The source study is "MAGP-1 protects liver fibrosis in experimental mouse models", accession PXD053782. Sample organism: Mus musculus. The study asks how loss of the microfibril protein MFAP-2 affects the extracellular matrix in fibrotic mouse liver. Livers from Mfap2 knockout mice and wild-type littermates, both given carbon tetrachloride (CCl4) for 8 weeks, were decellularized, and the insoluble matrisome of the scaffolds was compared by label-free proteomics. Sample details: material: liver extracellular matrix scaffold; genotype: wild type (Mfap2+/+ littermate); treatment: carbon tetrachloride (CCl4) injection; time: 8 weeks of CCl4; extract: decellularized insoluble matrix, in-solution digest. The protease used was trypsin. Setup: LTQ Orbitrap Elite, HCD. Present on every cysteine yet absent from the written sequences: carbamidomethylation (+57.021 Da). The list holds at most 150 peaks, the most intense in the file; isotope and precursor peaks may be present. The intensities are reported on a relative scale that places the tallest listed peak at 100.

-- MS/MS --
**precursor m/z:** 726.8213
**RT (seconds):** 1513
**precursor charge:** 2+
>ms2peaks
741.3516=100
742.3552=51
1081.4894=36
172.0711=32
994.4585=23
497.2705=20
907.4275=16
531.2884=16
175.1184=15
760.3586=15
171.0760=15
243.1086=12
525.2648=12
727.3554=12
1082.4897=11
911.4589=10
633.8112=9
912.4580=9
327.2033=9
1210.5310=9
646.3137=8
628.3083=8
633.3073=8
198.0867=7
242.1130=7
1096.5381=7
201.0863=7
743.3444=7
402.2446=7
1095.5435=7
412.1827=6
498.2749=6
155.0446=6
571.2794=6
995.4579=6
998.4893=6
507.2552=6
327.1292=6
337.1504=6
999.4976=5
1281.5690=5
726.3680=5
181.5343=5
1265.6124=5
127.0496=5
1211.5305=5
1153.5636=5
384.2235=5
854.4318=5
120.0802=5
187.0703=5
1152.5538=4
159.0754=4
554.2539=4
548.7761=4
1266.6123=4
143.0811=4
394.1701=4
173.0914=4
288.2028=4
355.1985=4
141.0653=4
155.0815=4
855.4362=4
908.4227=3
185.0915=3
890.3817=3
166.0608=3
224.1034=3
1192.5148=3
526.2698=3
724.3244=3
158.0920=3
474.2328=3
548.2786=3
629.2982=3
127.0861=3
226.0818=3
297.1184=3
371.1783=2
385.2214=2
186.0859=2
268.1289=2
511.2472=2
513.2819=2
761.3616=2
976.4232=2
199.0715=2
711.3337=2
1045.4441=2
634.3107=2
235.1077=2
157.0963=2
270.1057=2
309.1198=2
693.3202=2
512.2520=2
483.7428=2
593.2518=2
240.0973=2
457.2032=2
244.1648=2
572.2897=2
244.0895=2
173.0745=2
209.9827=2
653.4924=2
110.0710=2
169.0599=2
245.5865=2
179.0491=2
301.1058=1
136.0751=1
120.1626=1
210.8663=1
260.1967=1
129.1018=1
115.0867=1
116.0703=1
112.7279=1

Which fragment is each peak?
120.0802 immonium F, 155.0446 b2-NH3, 158.0920 y1-NH3, 172.0711 b2, 173.0745 b2 M+1, 175.1184 y1, 226.0818 b3-NH3, 243.1086 b3, 288.2028 y2, 385.2214 y3-NH3, 402.2446 y3, 513.2819 y4-H2O, 531.2884 y4, 628.3083 y5-H2O, 646.3137 y5, 760.3586 y6, 761.3616 y6 M+1, 907.4275 y7, 908.4227 y7 M+1, 994.4585 y8, 995.4579 y8 M+1, 1081.4894 y9, 1082.4897 y9 M+1, 1192.5148 y10-H2O, 1210.5310 y10, 1211.5305 y10 M+1, 1281.5690 y11

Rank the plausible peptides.
GNAESSFNDENLR
Estimated probability: 99%
Other candidates: -

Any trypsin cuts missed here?
No site was missed.

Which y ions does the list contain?
y1, y2, y3, y4, y5, y6, y7, y8, y9, y10 and y11.

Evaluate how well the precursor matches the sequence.
Calculated m/z: 726.8211; error: +0.2 ppm.